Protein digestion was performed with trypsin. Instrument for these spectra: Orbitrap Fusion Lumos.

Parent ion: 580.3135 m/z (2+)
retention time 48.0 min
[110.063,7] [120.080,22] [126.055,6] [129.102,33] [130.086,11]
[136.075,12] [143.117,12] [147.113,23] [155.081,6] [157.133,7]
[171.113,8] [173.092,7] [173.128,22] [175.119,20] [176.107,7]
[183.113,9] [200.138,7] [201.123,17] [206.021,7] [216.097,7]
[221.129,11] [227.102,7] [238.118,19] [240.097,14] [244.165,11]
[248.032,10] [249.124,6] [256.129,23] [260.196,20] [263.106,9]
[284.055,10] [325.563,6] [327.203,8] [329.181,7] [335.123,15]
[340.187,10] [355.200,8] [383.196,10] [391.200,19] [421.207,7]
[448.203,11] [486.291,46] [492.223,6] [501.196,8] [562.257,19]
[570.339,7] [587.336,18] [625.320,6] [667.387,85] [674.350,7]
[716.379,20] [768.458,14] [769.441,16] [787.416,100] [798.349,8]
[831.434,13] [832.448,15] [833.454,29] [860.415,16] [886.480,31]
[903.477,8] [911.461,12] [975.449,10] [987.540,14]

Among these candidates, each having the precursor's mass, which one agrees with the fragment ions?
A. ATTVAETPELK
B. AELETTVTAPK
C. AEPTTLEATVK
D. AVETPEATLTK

Chosen: A (ATTVAETPELK). Series b and y, matched ions: 9 for A, 2 for B, 1 for C and 2 for D.

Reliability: confident
Interpreted peaks:
y1-H2O	129.102
y1-NH3	130.086
y1	147.113
b2-H2O	155.081
b2	173.092
b3-H2O	256.129
y2	260.196
internal PEL	340.187
b4-H2O	355.200
y4	486.291
y5	587.336
y6	716.379
y7	787.416
y8	886.480
y9	987.540